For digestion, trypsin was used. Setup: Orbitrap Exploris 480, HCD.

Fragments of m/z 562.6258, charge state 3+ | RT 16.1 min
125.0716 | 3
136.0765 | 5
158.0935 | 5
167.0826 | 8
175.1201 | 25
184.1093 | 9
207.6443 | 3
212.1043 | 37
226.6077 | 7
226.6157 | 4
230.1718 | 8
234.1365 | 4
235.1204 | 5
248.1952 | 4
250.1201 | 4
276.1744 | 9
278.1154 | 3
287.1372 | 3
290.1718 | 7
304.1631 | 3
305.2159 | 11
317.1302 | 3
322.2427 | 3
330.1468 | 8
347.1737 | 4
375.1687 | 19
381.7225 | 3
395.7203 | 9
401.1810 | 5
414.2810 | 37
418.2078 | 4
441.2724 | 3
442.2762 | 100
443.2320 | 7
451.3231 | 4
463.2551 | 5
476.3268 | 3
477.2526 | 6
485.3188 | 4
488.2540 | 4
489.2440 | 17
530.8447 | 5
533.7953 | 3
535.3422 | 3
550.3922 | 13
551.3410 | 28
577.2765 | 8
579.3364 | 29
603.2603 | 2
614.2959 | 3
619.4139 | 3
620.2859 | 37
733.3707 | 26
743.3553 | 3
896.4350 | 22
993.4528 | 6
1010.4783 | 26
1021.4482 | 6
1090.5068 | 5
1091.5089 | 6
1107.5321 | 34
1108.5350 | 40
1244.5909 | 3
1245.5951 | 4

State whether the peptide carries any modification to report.
Yes. Modification(s): a TMTpro tag on the N-terminus.

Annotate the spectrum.
  175.1201 y1 +R
  304.1631 y2 +E
  418.2078 y3 +N
  489.2440 y4 +A
  620.2859 y5 +M
  733.3707 y6 +L
  896.4350 y7 +Y
  1010.4783 y8 +N
  1107.5321 y9 +P
  1244.5909 y10 +H
  442.2762 b1 +(tmtpro)-H
  579.3364 b2 +H
  290.1718 b2^2
  395.7203 b4^2 +PN
  477.2526 b5^2 +Y
  533.7953 b6^2 +L
  158.0935 y1-17
  287.1372 y2-17
  401.1810 y3-17
  603.2603 y5-17
  993.4528 y8-17
  1090.5068 y9-17
  414.2810 a1
  551.3410 a2
  184.1093 internal PN-28
  212.1043 internal PN
  235.1204 internal HP
  250.1201 internal NY-28
  278.1154 internal NY
  317.1302 internal MAN
  375.1687 internal PNY
  488.2540 internal PNYL
  136.0765 immonium Y
  305.2159 tag ion
  1091.5089 y9-17+i
  1108.5350 y9+i
  1245.5951 y10+i

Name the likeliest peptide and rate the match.
1. (tmtpro)-HHPNYLMANER [0.99]

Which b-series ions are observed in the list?
b1, b2, b4, b5 and b6.

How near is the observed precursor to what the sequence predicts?
Using the theoretical m/z of 562.6216, one obtains an error of +7.5 ppm.